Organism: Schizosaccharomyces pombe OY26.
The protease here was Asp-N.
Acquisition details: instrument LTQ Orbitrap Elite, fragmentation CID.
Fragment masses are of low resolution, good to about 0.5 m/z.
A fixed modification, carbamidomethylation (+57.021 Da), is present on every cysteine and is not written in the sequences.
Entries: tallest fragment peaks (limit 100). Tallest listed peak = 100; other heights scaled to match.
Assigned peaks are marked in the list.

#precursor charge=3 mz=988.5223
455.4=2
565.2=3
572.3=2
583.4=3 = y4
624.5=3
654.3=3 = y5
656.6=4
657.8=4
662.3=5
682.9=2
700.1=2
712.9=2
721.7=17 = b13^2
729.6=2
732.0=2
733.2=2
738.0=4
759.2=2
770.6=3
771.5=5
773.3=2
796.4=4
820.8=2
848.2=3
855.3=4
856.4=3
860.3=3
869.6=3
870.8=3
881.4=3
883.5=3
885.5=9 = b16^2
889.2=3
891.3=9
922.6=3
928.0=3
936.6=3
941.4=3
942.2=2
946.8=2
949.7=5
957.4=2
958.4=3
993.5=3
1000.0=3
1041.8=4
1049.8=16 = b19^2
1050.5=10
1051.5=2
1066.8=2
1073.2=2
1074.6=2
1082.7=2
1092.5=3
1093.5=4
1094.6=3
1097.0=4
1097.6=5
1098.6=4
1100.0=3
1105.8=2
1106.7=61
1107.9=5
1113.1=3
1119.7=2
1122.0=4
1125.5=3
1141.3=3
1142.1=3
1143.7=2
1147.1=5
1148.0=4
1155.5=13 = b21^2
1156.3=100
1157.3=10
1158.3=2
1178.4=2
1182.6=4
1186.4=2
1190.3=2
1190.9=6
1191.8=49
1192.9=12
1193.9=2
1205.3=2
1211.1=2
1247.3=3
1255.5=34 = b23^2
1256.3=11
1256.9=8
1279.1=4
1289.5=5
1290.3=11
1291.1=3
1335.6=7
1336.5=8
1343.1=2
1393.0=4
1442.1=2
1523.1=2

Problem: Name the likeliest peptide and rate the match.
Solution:
1. [+42.0106]-SALNKIVKRSSSQPTETDLLVAQCLY: 98%

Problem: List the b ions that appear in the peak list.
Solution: b13, b16, b19, b21 and b23.

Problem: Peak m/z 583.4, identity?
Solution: Ion y4 is the peak at m/z 583.4: the last 4 residues (QCLY), charge 1+.